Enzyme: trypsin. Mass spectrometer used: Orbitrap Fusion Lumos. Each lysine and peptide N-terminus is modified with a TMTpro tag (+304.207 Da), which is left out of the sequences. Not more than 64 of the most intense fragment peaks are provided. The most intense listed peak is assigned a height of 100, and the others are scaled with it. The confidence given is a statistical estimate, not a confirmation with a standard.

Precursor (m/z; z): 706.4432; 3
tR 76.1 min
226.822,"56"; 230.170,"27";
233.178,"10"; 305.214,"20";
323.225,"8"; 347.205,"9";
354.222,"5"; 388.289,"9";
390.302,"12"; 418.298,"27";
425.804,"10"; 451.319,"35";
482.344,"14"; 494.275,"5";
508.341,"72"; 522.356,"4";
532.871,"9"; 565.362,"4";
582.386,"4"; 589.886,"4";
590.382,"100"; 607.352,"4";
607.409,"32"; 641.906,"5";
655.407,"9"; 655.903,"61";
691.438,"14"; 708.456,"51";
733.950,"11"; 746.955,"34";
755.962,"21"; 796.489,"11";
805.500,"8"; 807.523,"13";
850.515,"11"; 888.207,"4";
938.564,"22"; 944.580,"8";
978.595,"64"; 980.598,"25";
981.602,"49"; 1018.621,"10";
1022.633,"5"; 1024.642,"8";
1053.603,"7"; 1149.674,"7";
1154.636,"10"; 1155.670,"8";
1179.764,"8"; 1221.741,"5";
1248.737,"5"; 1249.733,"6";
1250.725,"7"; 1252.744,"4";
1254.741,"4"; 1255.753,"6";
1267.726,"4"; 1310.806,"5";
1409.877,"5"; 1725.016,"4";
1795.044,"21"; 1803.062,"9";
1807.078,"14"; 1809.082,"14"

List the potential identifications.
IKLTDMVTVGK
ID confidence: very high
Lower-ranked matches: none found

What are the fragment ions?
cleaved tag 305.214 | a1+ 390.302 | b1+ 418.298 | b2++ 425.804 | y1+ 451.319 | b3++ 482.344 | y2+ 508.341 | b4++ 532.871 | b5++ 590.382 | y3+ 607.409 | b6++ 655.903 | y4-NH3+ 691.438 | y4+ 708.456 | b8-H2O++ 746.955 | b8++ 755.962 | b9-H2O++ 796.489 | b9++ 805.500 | y5+ 807.523 | y10++ 850.515 | y6+ 938.564 | y7+ 1053.603 | y8+ 1154.636 | b5+ 1179.764 | y9+ 1267.726 | b6+ 1310.806 | b7+ 1409.877